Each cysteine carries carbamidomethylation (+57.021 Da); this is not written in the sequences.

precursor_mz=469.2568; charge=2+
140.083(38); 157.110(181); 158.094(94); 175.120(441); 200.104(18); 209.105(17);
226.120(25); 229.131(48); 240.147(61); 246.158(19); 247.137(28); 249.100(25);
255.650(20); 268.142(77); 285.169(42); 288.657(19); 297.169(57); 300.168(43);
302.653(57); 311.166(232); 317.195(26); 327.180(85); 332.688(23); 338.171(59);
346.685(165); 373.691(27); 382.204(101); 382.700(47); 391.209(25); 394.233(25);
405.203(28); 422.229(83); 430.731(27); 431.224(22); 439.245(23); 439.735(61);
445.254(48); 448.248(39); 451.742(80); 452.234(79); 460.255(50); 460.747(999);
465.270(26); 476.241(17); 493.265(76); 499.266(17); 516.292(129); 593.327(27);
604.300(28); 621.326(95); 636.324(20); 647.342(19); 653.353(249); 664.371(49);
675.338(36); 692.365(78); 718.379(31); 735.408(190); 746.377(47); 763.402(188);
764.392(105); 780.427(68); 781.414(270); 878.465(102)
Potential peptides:
1) RQHAQAAR - secure, 99%
Mods: none
Formula: C37H64N18O11
Theoretical neutral mass: 936.5002 Da
Mass error: -1.2 ppm
Backbone bonds with an ion: 7 of 7
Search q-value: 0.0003
Measured neutral mass: 936.499 Da
Order taken from the database: none
Identified fragments: 460.747 prec-NH3^2+, 175.120 y1, 781.414 y7, 653.353 y6, 311.166 b5^2+, 735.408 a7, 763.402 b7, 157.110 y1-H2O, 346.685 b6^2+, 516.292 y5, 764.392 y7-NH3, 382.204 b7^2+, 621.326 b5, 158.094 y1-NH3, 327.180 y6^2+, 422.229 b3, 692.365 b6, 268.142 b2-NH3, 493.265 b4, 338.171 b6-NH3^2+, 302.653 b5-NH3^2+, 460.255 prec-H2O^2+, 664.371 a6, 229.131 y2-NH3, 445.254 y4, 382.700 y7-NH3^2+, 746.377 b7-NH3, 300.168 y3-NH3, 285.169 b2, 675.338 b6-NH3, 604.300 b5-NH3, 405.203 b3-NH3, 247.137 b4^2+, 593.327 a5, 373.691 b7-NH3^2+, 465.270 a4, 317.195 y3, 394.233 a3, 391.209 y7^2+, 636.324 y6-NH3, 246.158 y2, 200.104 int AQ, 476.241 b4-NH3, 499.266 y5-NH3, 209.105 int HA

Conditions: Protease used: trypsin. The spectra come from Orbitrap Exploris 480, and fragmentation was by HCD.